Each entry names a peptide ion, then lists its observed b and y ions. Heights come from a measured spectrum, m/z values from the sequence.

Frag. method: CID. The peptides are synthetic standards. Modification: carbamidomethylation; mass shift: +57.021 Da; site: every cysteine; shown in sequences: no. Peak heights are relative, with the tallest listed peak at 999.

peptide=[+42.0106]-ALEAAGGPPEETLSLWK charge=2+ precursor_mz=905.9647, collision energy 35
333.192 [90] = y(2)
356.182 [180] = b(3)
427.219 [280] = b(4)
446.276 [40] = y(3)
498.256 [230] = b(5)
533.308 [140] = y(4)
555.277 [250] = b(6)
600.319 [20] = y(10)^2+
612.299 [280] = b(7)
646.392 [30] = y(5)
657.340 [40] = y(12)^2+
692.859 [20] = y(13)^2+
728.378 [80] = y(14)^2+
747.440 [80] = y(6)
792.899 [40] = y(15)^2+
849.441 [150] = y(16)^2+
876.483 [70] = y(7)
935.447 [10] = b(10)
1064.490 [40] = b(11)
1102.578 [20] = y(9)
1165.537 [40] = b(12)
1199.631 [999] = y(10)
1256.652 [290] = y(11)
1278.621 [70] = b(13)
1313.674 [310] = y(12)
1365.653 [40] = b(14)
1384.711 [70] = y(13)
1455.748 [30] = y(14)
1478.737 [20] = b(15)
1664.817 [40] = b(16)

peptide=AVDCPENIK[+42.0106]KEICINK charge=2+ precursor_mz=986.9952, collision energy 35
374.240 [40] = y(3)
446.170 [30] = b(4)
534.270 [200] = y(4)
535.253 [20] = b(9)^2+
599.300 [10] = b(10)^2+
647.354 [130] = y(5)
651.366 [20] = y(10)^2+
663.822 [30] = b(11)^2+
672.266 [40] = b(6)
715.887 [20] = y(11)^2+
720.364 [30] = b(12)^2+
764.414 [240] = y(12)^2+
776.397 [180] = y(6)
786.309 [40] = b(7)
800.379 [50] = b(13)^2+
844.429 [999] = y(13)^2+
856.921 [30] = b(14)^2+
899.393 [130] = b(8)
901.942 [280] = y(14)^2+
904.492 [180] = y(7)
913.942 [30] = b(15)^2+
951.477 [30] = y(15)^2+
1069.498 [100] = b(9)
1074.598 [290] = y(8)
1187.682 [90] = y(9)
1197.593 [40] = b(10)
1301.725 [140] = y(10)
1326.636 [140] = b(11)
1430.767 [30] = y(11)
1439.720 [340] = b(12)
1527.820 [180] = y(12)
1599.750 [60] = b(13)
1712.835 [120] = b(14)
1826.878 [10] = b(15)

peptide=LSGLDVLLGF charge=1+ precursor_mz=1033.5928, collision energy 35
371.229 [10] = b(4)
449.276 [20] = y(4)
486.256 [70] = b(5)
548.344 [40] = y(5)
585.324 [290] = b(6)
663.371 [20] = y(6)
698.408 [819] = b(7)
776.455 [10] = y(7)
811.492 [999] = b(8)
833.477 [30] = y(8)
868.514 [579] = b(9)
920.509 [20] = y(9)

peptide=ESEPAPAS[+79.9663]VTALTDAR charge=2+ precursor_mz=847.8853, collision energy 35
246.156 [50] = y(2)
346.124 [20] = b(3)
361.183 [70] = y(3)
423.738 [10] = y(8)^2+
443.177 [30] = b(4)
462.231 [170] = y(4)
507.237 [20] = y(9)^2+
514.214 [120] = b(5)
542.755 [210] = y(10)^2+
575.315 [170] = y(5)
591.282 [210] = y(11)^2+
626.800 [460] = y(12)^2+
646.352 [170] = y(6)
675.327 [999] = y(13)^2+
682.304 [100] = b(7)
739.848 [150] = y(14)^2+
747.400 [310] = y(7)
783.364 [370] = y(15)^2+
948.371 [10] = b(9)
1013.466 [80] = y(9)
1049.419 [10] = b(10)
1084.503 [130] = y(10)
1120.456 [20] = b(11)
1181.556 [609] = y(11)
1233.540 [50] = b(12)
1252.593 [20] = y(12)
1349.646 [60] = y(13)
1449.615 [40] = b(14)
1520.652 [20] = b(15)

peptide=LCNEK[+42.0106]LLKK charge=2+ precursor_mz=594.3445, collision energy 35
274.122 [200] = b(2)
275.208 [180] = y(2)
388.165 [160] = b(3)
457.787 [90] = y(7)^2+
501.376 [150] = y(4)
517.208 [70] = b(4)
521.292 [20] = b(8)^2+
537.802 [879] = y(8)^2+
671.481 [250] = y(5)
687.313 [100] = b(5)
800.524 [350] = y(6)
913.481 [300] = b(7)
914.567 [999] = y(7)
1041.576 [120] = b(8)
1074.598 [60] = y(8)